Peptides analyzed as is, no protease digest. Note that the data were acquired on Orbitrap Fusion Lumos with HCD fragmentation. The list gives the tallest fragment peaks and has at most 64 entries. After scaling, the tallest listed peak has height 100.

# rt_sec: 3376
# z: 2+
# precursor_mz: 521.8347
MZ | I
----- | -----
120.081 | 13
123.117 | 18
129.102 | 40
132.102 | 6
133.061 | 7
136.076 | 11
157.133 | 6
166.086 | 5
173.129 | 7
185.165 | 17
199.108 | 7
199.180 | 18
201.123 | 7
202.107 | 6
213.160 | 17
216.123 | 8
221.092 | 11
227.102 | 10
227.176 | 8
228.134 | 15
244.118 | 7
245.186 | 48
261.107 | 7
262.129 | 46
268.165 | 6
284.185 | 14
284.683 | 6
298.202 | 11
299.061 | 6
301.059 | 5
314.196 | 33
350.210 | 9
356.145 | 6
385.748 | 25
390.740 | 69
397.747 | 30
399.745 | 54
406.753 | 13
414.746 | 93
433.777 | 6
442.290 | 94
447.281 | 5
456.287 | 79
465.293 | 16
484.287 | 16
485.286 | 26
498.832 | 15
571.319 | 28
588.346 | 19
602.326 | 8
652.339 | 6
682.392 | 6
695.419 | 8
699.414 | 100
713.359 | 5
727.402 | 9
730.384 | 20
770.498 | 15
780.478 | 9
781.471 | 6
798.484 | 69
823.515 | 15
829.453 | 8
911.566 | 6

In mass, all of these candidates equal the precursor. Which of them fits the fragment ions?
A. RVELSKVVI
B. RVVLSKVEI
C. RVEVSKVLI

It is C, RVEVSKVLI.

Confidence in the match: fairly confident
Explained peaks:
699.414	b6
456.287	b8(2+)
798.484	b7
390.740	b7-18(2+)
399.745	b7(2+)
245.186	y2
571.319	b5
484.287	b4
780.478	b7-18
350.210	b6(2+)
227.176	y2-18
132.102	y1
911.566	b8
682.392	b6-17
447.281	b8-18(2+)